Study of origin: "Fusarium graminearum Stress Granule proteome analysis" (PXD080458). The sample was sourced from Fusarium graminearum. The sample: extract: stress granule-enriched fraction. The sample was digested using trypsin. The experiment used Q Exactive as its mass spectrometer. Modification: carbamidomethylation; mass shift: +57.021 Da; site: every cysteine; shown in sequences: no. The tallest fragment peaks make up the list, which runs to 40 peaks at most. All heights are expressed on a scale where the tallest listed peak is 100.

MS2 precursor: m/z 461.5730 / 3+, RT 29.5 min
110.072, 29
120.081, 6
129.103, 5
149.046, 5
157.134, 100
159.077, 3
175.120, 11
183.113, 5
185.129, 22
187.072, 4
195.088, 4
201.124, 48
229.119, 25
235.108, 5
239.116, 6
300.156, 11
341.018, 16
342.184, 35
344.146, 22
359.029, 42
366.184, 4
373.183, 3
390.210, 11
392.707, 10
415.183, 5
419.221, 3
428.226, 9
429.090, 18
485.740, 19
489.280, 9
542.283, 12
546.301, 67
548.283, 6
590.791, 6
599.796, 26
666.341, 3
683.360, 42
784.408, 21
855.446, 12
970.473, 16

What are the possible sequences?
ALDLDATHGVTNR, probability 99%

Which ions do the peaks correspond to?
{"Imm-H": 110.07, "a2": 157.13, "internal DA-CO": 159.08, "y1": 175.12, "internal VT-H2O": 183.11, "b2": 185.13, "internal DA": 187.07, "internal HG": 195.09, "internal VT": 201.12, "internal LD": 229.12, "internal TH": 239.12, "b3": 300.16, "y6^2": 342.18, "internal DLD": 344.15, "y3-NH3": 373.18, "y3": 390.21, "y7^2": 392.71, "internal DLDA": 415.18, "y8-H2O^2": 419.22, "y8^2": 428.23, "y9^2": 485.74, "y4": 489.28, "y10^2": 542.28, "y5": 546.30, "y11-H2O^2": 590.79, "y11^2": 599.80, "y6": 683.36, "y7": 784.41, "y8": 855.45, "y9": 970.47}

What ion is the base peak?
For m/z 157.134, the assignment is a2: the first 2 residues (AL), charge 1+, minus CO.

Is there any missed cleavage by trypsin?
Count: 0.

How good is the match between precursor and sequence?
Error in ppm: +1.6 (calculated m/z 461.5723).

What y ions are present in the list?
y1, y3, y4, y5, y6, y7, y8, y9, y10 and y11.